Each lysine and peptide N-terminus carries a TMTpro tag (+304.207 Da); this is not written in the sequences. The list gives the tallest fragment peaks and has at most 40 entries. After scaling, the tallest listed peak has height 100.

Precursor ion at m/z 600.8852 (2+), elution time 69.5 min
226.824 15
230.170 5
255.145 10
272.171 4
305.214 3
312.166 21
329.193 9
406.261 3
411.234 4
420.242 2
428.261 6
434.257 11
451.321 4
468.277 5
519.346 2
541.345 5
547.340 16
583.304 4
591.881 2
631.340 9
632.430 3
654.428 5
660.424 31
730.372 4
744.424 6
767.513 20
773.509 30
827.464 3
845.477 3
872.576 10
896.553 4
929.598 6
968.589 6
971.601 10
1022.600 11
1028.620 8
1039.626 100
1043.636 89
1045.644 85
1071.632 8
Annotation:
* 272.17 = y2
* 329.19 = y3
* 428.26 = y4
* 541.35 = y5
* 654.43 = y6
* 767.51 = y7
* 434.26 = b1
* 547.34 = b2
* 660.42 = b3
* 773.51 = b4
* 872.58 = b5
* 929.60 = b6
* 255.15 = y2-NH3
* 312.17 = y3-NH3
* 411.23 = y4-NH3
* 406.26 = a1
* 519.35 = a2
* 632.43 = a3
* 591.88 = p-H2O 2+
* 305.21 = tag ion
Potential peptides:
#1 ELILVGPR, 0.99
Mods: only the fixed ones
Chemical formula: C49[13C]7H98N12[15N]2O14
Share of listed intensity explained: 35%
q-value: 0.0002
Species: Bdellovibrio bacteriovorus
Precursor neutral mass: 1199.756 Da

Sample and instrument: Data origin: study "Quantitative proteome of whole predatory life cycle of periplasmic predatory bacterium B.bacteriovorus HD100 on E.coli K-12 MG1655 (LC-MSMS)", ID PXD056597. Sample species: Bdellovibrio bacteriovorus HD100. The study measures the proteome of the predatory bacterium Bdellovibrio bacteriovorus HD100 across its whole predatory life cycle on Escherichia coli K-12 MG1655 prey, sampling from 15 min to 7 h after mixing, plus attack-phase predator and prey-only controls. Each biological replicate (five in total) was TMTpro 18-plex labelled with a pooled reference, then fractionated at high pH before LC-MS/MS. Sample details: strain: HD100 and K-12 MG1655; material: cell pellet; genotype: wild type; medium: Ca/HEPES buffer. Proteins were subjected to digestion with trypsin. MS instrument: Orbitrap Fusion Lumos.